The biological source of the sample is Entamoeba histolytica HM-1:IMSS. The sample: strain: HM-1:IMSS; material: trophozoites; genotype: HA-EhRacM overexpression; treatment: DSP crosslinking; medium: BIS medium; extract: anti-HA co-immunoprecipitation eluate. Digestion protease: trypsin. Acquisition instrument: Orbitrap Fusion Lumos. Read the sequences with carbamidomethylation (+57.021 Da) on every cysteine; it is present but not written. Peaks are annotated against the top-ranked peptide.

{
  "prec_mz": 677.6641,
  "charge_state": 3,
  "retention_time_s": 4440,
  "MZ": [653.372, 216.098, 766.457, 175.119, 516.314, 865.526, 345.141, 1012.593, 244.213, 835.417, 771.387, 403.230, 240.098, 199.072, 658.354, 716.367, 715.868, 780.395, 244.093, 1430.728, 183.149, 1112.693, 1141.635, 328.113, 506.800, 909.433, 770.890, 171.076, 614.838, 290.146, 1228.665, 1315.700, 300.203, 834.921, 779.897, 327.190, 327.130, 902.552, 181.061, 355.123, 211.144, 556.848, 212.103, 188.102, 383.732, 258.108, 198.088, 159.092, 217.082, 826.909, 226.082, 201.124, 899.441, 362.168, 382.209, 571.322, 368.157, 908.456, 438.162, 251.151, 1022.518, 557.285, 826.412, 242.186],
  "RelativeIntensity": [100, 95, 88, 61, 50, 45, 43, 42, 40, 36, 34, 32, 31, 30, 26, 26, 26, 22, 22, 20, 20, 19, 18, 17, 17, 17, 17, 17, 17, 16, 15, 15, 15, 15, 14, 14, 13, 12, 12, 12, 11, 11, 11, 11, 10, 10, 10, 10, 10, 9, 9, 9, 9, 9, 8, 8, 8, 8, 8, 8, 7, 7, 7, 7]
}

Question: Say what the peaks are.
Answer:
175.119: y1 +R
290.146: y2 +D
403.230: y3 +I
516.314: y4 +L
653.372: y5 +H
327.190: y5 2+
766.457: y6 +L
383.732: y6 2+
865.526: y7 +V
1012.593: y8 +F
506.800: y8 2+
1141.635: y9 +E
571.322: y9 2+
1228.665: y10 +S
614.838: y10 2+
1315.700: y11 +S
658.354: y11 2+
1430.728: y12 +D
715.868: y12 2+
779.897: y13 2+ +Q
216.098: b2 +TN
345.141: b3 +E
770.890: y13-H2O 2+
771.387: y13-NH3 2+
834.921: y14-H2O 2+
835.417: y14-NH3 2+
899.441: y15-H2O 2+
198.088: b2-H2O
199.072: b2-NH3
327.130: b3-H2O
328.113: b3-NH3
188.102: a2
217.082: int. SE
226.082: int. NE-H2O
240.098: int. EQ-H2O
244.093: int. NE
251.151: int. LH
258.108: int. EQ
716.367: y12 2+ isotope
780.395: y13 2+ isotope

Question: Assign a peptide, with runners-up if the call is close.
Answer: TNEQQDSSEFVLHLIDR (almost certain)

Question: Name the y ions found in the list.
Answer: y1, y2, y3, y4, y5, y6, y7, y8, y9, y10, y11, y12 and y13.

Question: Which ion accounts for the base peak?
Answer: The ion observed at m/z 653.372 is y5. It represents the last 5 residues (HLIDR), charge 1+.